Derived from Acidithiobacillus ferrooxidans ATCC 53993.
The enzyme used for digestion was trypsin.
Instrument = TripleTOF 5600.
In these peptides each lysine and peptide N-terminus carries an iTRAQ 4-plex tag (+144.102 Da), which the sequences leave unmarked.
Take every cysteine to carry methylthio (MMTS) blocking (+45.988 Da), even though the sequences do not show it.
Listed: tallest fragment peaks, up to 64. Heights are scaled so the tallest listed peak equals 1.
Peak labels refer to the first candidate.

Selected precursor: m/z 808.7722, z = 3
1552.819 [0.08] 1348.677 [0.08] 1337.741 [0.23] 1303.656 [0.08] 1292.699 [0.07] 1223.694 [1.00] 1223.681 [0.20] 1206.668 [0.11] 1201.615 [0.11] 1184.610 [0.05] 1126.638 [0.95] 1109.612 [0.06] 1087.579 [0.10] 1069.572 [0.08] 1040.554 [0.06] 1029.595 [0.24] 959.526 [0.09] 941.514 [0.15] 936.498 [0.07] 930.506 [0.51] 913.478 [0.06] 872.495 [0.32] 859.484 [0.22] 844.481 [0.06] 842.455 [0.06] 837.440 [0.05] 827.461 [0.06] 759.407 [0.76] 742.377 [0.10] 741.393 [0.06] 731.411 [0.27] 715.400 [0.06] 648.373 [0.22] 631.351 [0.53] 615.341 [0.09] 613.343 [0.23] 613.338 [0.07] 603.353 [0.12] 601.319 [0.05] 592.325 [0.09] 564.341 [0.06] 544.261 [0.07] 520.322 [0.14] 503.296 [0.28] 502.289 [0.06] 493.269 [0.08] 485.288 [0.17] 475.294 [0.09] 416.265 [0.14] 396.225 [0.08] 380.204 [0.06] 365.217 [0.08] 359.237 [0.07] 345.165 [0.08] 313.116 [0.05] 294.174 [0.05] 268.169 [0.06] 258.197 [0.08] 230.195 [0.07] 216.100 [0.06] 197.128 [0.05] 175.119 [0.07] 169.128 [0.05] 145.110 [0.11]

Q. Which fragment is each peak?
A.
- 175.119: y1 +R
- 731.411: y6
- 859.484: y7 +Q
- 930.506: y8 +A
- 1029.595: y9 +V
- 1126.638: y10 +P
- 1223.694: y11 +P
- 1337.741: y12 +N
- 1552.819: y14 +SQ
- 258.197: b1 +I
- 359.237: b2 +T
- 416.265: b3 +G
- 503.296: b4 +S
- 631.351: b5 +Q
- 759.407: b6 +Q
- 872.495: b7 +I
- 959.526: b8 +S
- 1087.579: b9 +Q
- 1201.615: b10 +N
- 615.341: y5-NH3
- 842.455: y7-NH3
- 913.478: y8-NH3
- 1109.612: y10-NH3
- 1206.668: y11-NH3
- 485.288: b4-H2O
- 613.343: b5-H2O
- 741.393: b6-H2O
- 742.377: b6-NH3
- 941.514: b8-H2O
- 1069.572: b9-H2O
- 1184.610: b10-NH3
- 230.195: a1
- 603.353: a5
- 197.128: int PV
- 365.217: int PPVA
- 396.225: int PVAQ
- 145.110: tag ion

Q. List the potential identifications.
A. ITGSQQISQNPPVAQVNMVIR
Est. probability: 0.99

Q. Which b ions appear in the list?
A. b1, b2, b3, b4, b5, b6, b7, b8, b9 and b10.